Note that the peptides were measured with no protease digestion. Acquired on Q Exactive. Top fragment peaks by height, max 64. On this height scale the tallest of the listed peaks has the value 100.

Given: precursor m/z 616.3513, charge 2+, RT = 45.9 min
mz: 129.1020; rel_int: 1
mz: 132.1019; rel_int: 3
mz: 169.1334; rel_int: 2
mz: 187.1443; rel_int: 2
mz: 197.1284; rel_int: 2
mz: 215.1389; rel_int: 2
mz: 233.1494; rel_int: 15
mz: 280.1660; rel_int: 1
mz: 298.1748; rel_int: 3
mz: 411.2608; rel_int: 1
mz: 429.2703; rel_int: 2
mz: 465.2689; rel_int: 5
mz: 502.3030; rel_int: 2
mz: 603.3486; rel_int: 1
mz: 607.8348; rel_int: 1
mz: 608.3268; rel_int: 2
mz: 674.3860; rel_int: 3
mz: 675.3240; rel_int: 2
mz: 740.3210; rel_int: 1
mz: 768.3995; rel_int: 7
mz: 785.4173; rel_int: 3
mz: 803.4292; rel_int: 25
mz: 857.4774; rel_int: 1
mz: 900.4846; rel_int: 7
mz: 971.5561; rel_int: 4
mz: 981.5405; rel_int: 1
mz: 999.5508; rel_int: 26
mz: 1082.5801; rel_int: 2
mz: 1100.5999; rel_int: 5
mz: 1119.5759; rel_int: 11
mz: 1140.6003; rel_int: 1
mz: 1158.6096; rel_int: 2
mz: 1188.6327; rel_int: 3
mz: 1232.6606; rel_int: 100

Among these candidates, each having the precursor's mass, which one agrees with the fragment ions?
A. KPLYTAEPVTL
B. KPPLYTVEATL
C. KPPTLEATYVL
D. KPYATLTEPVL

KPLYTAEPVTL, option A. Ion types: b and y; matched: 10 for A, 4 for B, 2 for C and 3 for D.

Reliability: firm, 99%
Peak assignments: 132.1019 is y1 | 233.1494 is y2 | 429.2703 is y4 | 502.3030 is b4 | 603.3486 is b5 | 674.3860 is b6 | 803.4292 is b7 | 900.4846 is b8 | 999.5508 is b9 | 1100.5999 is b10 | 215.1389 is y2-18 | 411.2608 is y4-18 | 785.4173 is b7-18 | 981.5405 is b9-18 | 1082.5801 is b10-18 | 971.5561 is a9 | 607.8348 is precursor-17^2+ | 169.1334 is int PV-28 | 197.1284 is int PV | 280.1660 is int PVT-18 | 298.1748 is int PVT